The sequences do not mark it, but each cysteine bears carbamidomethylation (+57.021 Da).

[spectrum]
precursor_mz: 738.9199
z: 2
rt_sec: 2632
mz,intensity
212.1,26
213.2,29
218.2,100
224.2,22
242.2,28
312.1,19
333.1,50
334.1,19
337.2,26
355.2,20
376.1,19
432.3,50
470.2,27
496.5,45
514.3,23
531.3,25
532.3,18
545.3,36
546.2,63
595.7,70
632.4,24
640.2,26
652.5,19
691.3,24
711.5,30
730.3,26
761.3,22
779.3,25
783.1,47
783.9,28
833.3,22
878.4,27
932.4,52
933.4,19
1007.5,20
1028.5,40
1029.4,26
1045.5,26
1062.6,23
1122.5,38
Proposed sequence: KLLDESFVIVDAK (99%)
PTMs: none
Chemical formula: C68H113N15O21
Calculated mass: 1475.8235 Da
Share of listed intensity explained: 49%
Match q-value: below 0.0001
Measured neutral mass: 1475.825 Da
Residues whose order the peaks leave open: K1-L2, S6-F7, A12-K13
Fragment assignments: y2 at 218.2, b2-H2O at 224.2, b2 at 242.2, y3 at 333.1, b3-H2O at 337.2, b3 at 355.2, y4 at 432.3, b4 at 470.2, y5 at 545.3, b7 at 833.3, y8 at 878.4, b8 at 932.4, b8 M+1 at 933.4, y9 at 1007.5, b9-NH3 at 1028.5, b9-NH3 M+1 at 1029.4, b9 at 1045.5, y10 at 1122.5

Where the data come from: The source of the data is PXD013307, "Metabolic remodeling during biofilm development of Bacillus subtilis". Species sampled: Bacillus subtilis subsp. subtilis NCIB 3610 = ATCC 6051 = DSM 10. Experimental condition: strain: NCIB 3610; material: pellicle biofilm cells; time: 32 h. The peptides result from digestion with trypsin. The fragmentation method was HCD. MS2 resolution: low (0.5 m/z tolerance).